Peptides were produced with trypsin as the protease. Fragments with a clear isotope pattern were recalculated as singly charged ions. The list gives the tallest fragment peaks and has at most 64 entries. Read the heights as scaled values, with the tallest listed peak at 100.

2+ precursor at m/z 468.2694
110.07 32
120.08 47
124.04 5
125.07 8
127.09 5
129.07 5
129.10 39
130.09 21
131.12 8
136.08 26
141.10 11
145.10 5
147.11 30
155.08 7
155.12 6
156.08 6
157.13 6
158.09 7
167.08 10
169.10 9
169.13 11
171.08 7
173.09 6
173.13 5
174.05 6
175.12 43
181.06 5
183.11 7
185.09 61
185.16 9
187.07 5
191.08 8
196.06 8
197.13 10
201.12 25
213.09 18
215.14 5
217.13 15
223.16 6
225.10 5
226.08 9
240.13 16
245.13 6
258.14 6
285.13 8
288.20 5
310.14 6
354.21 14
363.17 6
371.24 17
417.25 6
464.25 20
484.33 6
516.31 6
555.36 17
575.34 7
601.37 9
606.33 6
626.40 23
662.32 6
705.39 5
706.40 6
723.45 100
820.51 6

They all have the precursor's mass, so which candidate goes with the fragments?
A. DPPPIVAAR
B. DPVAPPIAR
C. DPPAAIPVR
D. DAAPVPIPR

The answer is C. Ion matches (b and y): 6 for A, 4 for B, 9 for C and 3 for D.

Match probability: 99%
Peaks accounted for: y1-17 = 158.09, y1 = 175.12, a2 = 185.09, b2 = 213.09, PAA internal = 240.13, b3 = 310.14, y3-17 = 354.21, y3 = 371.24, y4 = 484.33, y5 = 555.36, y6 = 626.40, y7 = 723.45, y8 = 820.51